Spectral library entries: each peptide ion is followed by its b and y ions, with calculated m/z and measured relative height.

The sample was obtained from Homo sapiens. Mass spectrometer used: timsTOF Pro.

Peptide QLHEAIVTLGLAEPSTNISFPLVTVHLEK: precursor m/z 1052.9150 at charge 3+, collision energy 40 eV
379.209, 30 b3
446.748, 4 b8^2
508.251, 26 b4
518.313, 50 y9^2
531.801, 100 b10^2
579.289, 47 b5
623.861, 14 b12^2
688.383, 52 b13^2
692.373, 41 b6
726.414, 47 y6
791.441, 57 b7
891.493, 41 y16^2
892.489, 17 b8
944.512, 29 b18^2
956.015, 28 y17^2
1035.620, 41 y9
1048.075, 38 y19^2
1062.594, 36 b10
1175.678, 31 b11
1182.688, 43 y10
1183.652, 42 y22^2
1246.715, 21 b12
1269.720, 19 y11
1289.728, 4 y24^2
1375.758, 18 b13

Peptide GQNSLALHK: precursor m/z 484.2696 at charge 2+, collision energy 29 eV
284.172, 73 y2
387.162, 70 b4
397.256, 62 y3
581.377, 100 y5
668.409, 37 y6
782.452, 15 y7

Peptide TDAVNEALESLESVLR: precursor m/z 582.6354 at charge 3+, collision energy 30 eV
288.119, 63 b3
474.303, 34 y4
603.346, 100 y5
630.273, 44 b6
701.310, 50 b7
716.430, 77 y6
803.462, 34 y7
932.505, 41 y8
1045.589, 16 y9

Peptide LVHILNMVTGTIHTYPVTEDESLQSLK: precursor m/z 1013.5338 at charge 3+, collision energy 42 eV
347.229, 65 y3
350.219, 63 b3
463.303, 66 b4
576.387, 71 b5
673.346, 58 y12^2
675.404, 40 y6
690.430, 41 b6
765.927, 53 b14^2
804.446, 36 y7
821.470, 58 b7
847.458, 63 b15^2
920.539, 25 b8
1048.516, 5 y9
1179.655, 60 b11
1232.107, 52 y22^2
1288.649, 100 y23^2
1292.740, 28 b12
1345.191, 26 y24^2
1345.685, 38 y12
1346.686, 34 b24^2

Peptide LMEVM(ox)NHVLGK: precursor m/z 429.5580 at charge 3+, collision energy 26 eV
317.218, 94 y3
416.287, 100 y4
521.771, 58 y9^2
553.346, 53 y5
587.291, 97 y10^2
667.389, 68 y6
814.424, 68 y7
913.492, 51 y8
970.448, 72 b8
1042.535, 70 y9

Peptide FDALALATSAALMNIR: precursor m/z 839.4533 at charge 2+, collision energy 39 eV
263.103, 74 b2
334.140, 83 b3
402.246, 92 y3
518.261, 83 b5
631.345, 77 b6
646.370, 38 y5
702.382, 55 b7
717.408, 100 y6
788.445, 56 y7
875.477, 40 y8
976.524, 53 y9
1032.536, 47 b11
1047.562, 66 y10
1160.646, 34 y11
1231.683, 47 y12

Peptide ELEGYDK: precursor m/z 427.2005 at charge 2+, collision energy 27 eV
243.134, 78 b2
262.140, 83 y2
482.225, 53 y4
611.267, 78 y5
707.288, 100 b6
724.351, 34 y6